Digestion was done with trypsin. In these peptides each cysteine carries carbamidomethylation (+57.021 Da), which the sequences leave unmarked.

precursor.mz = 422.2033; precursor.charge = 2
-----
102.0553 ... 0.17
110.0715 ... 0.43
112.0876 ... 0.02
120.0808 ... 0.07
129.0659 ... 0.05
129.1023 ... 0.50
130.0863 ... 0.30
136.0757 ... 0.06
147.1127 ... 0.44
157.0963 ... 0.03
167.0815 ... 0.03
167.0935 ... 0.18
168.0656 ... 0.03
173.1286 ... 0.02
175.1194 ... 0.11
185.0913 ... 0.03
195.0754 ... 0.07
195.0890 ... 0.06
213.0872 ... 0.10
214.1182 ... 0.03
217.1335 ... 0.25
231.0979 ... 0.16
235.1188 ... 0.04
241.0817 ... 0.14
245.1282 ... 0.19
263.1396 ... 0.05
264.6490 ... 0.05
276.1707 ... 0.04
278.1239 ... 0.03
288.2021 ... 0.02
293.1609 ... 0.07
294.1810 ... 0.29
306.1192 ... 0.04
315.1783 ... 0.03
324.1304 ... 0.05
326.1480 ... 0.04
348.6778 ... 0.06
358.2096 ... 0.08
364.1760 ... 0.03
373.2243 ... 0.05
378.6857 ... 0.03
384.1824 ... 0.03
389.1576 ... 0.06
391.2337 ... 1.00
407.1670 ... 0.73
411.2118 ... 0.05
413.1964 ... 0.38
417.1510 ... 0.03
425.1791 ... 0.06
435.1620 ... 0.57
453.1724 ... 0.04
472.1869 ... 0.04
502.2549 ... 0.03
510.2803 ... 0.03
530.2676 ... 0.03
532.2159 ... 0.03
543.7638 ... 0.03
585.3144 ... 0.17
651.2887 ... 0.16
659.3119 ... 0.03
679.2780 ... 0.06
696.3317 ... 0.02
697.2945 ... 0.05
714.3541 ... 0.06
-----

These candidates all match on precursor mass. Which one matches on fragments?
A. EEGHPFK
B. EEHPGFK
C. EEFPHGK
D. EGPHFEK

EEGHPFK, labeled A. Match counts for b and y ions: 9 for A, 6 for B, 5 for C and 3 for D.

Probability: 99%
Interpreted peaks:
* 147.1127 = y(1)
* 294.1810 = y(2)
* 391.2337 = y(3)
* 264.6490 = y(4) 2+
* 585.3144 = y(5)
* 293.1609 = y(5) 2+
* 714.3541 = y(6)
* 453.1724 = b(4)
* 697.2945 = b(6)
* 129.1023 = y(1)-H2O
* 130.0863 = y(1)-NH3
* 276.1707 = y(2)-H2O
* 373.2243 = y(3)-H2O
* 510.2803 = y(4)-H2O
* 348.6778 = y(6)-H2O 2+
* 241.0817 = b(2)-H2O
* 435.1620 = b(4)-H2O
* 532.2159 = b(5)-H2O
* 679.2780 = b(6)-H2O
* 102.0553 = a(1)
* 231.0979 = a(2)
* 425.1791 = a(4)
* 413.1964 = precursor-H2O 2+
* 167.0935 = int. GH-CO
* 195.0890 = int. GH
* 217.1335 = int. PF-CO
* 235.1188 = int. HP
* 245.1282 = int. PF
* 306.1192 = int. EGH-H2O
* 324.1304 = int. EGH
* 110.0715 = imm. H
* 120.0808 = imm. F